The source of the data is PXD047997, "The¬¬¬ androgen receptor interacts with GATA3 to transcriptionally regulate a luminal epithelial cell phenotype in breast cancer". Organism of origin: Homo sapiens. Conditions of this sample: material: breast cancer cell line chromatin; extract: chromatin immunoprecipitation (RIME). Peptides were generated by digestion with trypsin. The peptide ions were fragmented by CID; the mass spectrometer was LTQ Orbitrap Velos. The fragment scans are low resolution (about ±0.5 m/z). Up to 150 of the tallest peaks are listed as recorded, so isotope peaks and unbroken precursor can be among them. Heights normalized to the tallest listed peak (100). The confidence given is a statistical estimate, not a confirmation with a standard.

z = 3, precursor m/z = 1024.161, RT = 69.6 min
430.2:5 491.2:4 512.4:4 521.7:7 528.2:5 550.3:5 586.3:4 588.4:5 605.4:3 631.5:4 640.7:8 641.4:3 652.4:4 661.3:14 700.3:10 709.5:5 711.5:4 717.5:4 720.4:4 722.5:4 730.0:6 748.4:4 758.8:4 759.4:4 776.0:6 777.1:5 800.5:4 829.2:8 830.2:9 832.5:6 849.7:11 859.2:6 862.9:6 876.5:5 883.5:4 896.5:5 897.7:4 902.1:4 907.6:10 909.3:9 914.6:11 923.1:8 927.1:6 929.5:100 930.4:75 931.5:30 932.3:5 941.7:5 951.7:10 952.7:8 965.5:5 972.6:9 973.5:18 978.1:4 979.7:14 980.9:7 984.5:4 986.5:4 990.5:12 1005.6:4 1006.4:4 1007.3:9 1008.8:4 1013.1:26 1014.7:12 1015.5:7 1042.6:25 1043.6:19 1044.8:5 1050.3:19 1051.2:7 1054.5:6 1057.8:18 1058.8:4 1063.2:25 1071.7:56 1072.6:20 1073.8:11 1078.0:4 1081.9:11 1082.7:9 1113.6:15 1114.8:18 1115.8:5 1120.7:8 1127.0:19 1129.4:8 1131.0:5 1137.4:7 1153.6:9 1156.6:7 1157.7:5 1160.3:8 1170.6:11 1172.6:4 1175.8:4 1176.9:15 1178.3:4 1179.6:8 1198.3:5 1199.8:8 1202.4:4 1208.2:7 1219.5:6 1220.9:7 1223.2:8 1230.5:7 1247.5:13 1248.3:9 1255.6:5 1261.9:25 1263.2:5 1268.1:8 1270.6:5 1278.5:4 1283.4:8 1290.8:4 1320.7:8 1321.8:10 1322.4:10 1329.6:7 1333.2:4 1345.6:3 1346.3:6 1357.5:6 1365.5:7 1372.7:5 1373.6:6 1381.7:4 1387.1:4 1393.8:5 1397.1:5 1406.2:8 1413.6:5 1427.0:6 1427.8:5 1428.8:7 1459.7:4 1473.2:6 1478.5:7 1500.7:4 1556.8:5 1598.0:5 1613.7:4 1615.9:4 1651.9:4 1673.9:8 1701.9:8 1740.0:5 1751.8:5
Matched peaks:
* 586.3 = b6
* 832.5 = y8
* 929.5 = y9
* 930.4 = y9 M+1
* 972.6 = b10
* 979.7 = b19^2
* 1042.6 = y10
* 1043.6 = y10 M+1
* 1050.3 = y20^2
* 1071.7 = b21^2
* 1113.6 = y11
* 1199.8 = y23^2
* 1329.6 = y13
Sequences that fit:
* GKAEAESDALPDDTVIESEALPSDIAAEAR	90%
Bond coverage: 8 of 29
Protein: ATP-dependent RNA helicase DDX24 (DDX24, Q9GZR7)
Protein's organism: Homo sapiens
Peptide ends: one end was not made by the enzyme
Order not fixed by the main ion series: G1-E6, D8-L10, P11-E17, S18-E19, S23-R30